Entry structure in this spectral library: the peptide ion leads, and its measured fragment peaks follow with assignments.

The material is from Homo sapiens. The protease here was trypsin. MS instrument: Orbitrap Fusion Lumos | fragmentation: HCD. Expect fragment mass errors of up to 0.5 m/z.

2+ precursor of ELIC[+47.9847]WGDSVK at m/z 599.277
[
120.12, 22
129.17, 27 y1-H2O+
130.17, 17
136.15, 16
147.18, 24 y1+
157.16, 18
159.13, 34 W immonium
183.20, 13
185.15, 16
197.20, 20
199.23, 14
201.16, 20
215.22, 49 a2+
225.15, 13 b2-H2O+
229.16, 14
243.20, 33 b2+
267.15, 16
272.17, 15
315.21, 14 y3-H2O+
333.23, 35 y3+
338.17, 23 b3-H2O+
343.26, 14
356.23, 21 b3+
371.27, 18
396.27, 16
399.28, 18
411.25, 13
429.29, 28
448.28, 13 y4+
472.36, 15
482.35, 17
500.39, 26
505.35, 100 y5+
506.31, 17 y5+ iso1
571.33, 18
581.31, 36
582.30, 15
691.38, 51 y6+
692.36, 15 y6+ iso1
842.49, 18 y7+
]
Estimated confidence: 0.90

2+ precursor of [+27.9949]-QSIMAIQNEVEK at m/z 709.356
[
129.19, 30 a1+ or y1-H2O+
130.12, 17
147.17, 19 y1+
157.13, 25 b1+
173.16, 16
226.12, 66 b2-H2O+
227.16, 17
228.22, 16
244.18, 93 b2+
245.19, 18
258.21, 18 y2-H2O+
276.30, 18 y2+
311.19, 56
312.18, 28
329.19, 28 a3+
330.13, 15
339.24, 100 b3-H2O+
340.23, 25
357.24, 99 b3+
358.23, 24
375.31, 21 y3+
488.24, 71 b4+
489.30, 20 b4+ iso1
559.28, 32 b5+
618.39, 36 y5+
729.42, 28 y6-NH3+
746.44, 51 y6+
747.42, 25 y6+ iso1
790.50, 15
859.55, 47 y7+
860.51, 38
930.59, 76 y8+
931.61, 54 y8+ iso1
966.61, 15
976.54, 35
1061.62, 94 y9+
1062.61, 88
1063.61, 26
1091.65, 25
1092.64, 15
]
Estimated confidence: 0.90